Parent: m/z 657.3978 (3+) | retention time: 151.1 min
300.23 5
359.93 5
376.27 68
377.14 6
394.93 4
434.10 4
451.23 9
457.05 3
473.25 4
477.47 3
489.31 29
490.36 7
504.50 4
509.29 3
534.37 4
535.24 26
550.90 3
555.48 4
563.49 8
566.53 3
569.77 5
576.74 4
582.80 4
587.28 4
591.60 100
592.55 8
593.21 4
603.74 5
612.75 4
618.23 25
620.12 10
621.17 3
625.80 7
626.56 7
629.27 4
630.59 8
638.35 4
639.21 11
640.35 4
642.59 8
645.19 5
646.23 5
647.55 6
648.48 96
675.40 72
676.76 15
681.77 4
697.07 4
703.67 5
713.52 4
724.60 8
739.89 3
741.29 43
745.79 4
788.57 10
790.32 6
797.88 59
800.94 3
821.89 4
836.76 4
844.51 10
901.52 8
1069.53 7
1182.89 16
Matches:
1. (tmt)-LLGEAMGPALIGQ(deam)LK(tmt): secure, 99%
Modified residues: a TMT 6/10/11-plex tag on the N-terminus, deamidation on Q13 and a TMT 6/10/11-plex tag on K15 | Molecular formula: C84[13C]8H158N18[15N]2O24S | Mass error: +1.4 ppm | Explained intensity: 75% | From protein: Narbonolide/10-deoxymethynolide synthase PikA1 (PAPYR_8948, A0ABQ8U9J5)
Matched peaks:
| m/z | ion |
|---|---|
| 376.27 | y1 |
| 489.31 | y2 |
| 618.23 | y3 |
| 675.40 | y4 |
| 788.57 | y5 |
| 642.59 | b4 |
| 713.52 | b5 |
| 844.51 | b6 |
| 1182.89 | b10 |
| 591.60 | b10 2+ |
| 648.48 | b11 2+ |
| 676.76 | b12 2+ |
| 741.29 | b13 2+ |
| 797.88 | b14 2+ |
| 639.21 | b11-H2O 2+ |
| 451.23 | b7 2+ or y6 2+ |
| 535.24 | b9 2+ or y8 2+ |
| 901.52 | y6 or b7 |
| 377.14 | y1 iso1 |
| 490.36 | y2 iso1 |

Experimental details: Species sampled: Paratrimastix pyriformis. Protein digestion was performed with trypsin. The fragmentation method was CID, and the measurements were made on Orbitrap Fusion. Expect fragment mass errors of up to 0.5 m/z.